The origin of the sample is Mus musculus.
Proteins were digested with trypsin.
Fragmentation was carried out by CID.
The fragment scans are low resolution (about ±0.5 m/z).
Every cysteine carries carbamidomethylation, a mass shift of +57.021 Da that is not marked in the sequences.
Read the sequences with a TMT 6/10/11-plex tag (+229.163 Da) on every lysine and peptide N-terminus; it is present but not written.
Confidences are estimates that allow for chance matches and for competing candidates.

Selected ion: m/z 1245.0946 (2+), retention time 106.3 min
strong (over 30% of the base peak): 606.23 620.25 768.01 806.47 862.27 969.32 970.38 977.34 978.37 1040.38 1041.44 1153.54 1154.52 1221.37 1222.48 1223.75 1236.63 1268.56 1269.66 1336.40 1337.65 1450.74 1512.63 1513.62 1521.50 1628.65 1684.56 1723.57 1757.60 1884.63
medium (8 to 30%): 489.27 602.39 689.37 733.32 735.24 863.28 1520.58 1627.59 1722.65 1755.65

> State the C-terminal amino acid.
Lysine, i.e. K.

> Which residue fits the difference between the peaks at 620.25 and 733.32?
The spacing comes out at 113.07. That corresponds to leucine or isoleucine (L/I), residue mass 113.08.

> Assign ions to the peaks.
mz,ion
606.23,y3
735.24,y4
806.47,y5
969.32,y6
1040.38,y7
1153.54,y8
1268.56,y9
1512.63,y11
1627.59,y12
489.27,b2
620.25,b3
733.32,b4
862.27,b5
977.34,b6
1221.37,b8
1336.40,b9
1520.58,b11
978.37,b6 isotope
1222.48,b8 isotope

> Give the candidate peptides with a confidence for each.
MQMLEDEDDLAYAETEK
ID confidence: almost certain
Lower-ranked matches: none found